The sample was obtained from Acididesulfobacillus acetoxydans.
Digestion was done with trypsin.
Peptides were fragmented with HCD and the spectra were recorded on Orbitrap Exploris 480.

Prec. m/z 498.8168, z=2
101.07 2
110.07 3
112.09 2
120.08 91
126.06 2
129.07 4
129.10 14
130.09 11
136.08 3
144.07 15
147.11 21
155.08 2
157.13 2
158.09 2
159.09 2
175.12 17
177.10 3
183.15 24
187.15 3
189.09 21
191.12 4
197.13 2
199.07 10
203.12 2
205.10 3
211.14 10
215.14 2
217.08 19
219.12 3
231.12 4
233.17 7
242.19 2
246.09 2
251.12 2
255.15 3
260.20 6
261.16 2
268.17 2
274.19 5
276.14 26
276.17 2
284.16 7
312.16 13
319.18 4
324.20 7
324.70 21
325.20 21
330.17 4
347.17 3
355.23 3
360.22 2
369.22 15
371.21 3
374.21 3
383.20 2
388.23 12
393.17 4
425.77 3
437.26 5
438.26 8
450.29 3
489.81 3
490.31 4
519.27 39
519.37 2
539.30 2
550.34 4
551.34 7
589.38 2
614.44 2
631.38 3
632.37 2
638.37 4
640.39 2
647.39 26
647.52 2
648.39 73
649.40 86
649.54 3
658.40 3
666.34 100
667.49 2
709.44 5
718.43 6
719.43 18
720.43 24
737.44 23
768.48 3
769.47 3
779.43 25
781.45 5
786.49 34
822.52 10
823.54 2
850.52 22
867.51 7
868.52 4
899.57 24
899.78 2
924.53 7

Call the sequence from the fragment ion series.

The neutral mass calculated from the precursor m/z 498.8168 and charge 2+ is 995.619 Da.

The y ions, taken from the C-terminus, build up from water plus a proton (19.018):
y1 147.11: +128.09 = K
y2 260.20: +113.09 = L/I
y? 614.44: +354.24 = a gap, left open
y? 786.49: +172.05 = a gap consistent with D + G
y? 899.57: +113.08 = L/I
What remains between the final y ion and the whole peptide (MH+)? 97.06 = P

The b-ion series, read from the N-terminus, with a start of 1.007 (one proton):
b2 211.14: +210.13 = a gap consistent with L/I + P
b3 268.17: +57.03 = G
b4 383.20: +115.03 = D
b5 539.30: +156.10 = R
b6 638.37: +99.07 = V
b7 737.44: +99.07 = V
b8 850.52: +113.08 = L/I
Between the last b ion and the whole peptide (MH+ - H2O): 128.10 = K

The assignment is PLGDRVVIK, and calculation gives its mass as 995.613 Da. The steps do not tell L from I, so the letters chosen there are not shown by the ladders.

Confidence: 99%
Identified fragments:
mz,ion
147.11,y1
260.20,y2
614.44,y5
786.49,y7
899.57,y8
450.29,y8^2
211.14,b2
268.17,b3
383.20,b4
539.30,b5
638.37,b6
737.44,b7
369.22,b7^2
850.52,b8
425.77,b8^2
129.10,y1-18
130.09,y1-17
242.19,y2-18
768.48,y7-18
769.47,y7-17
719.43,b7-18
360.22,b7-18^2
183.15,a2
709.44,a7
822.52,a8
489.81,precursor-18^2
490.31,precursor-17^2
371.21,int. DRV
112.09,Imm-R-17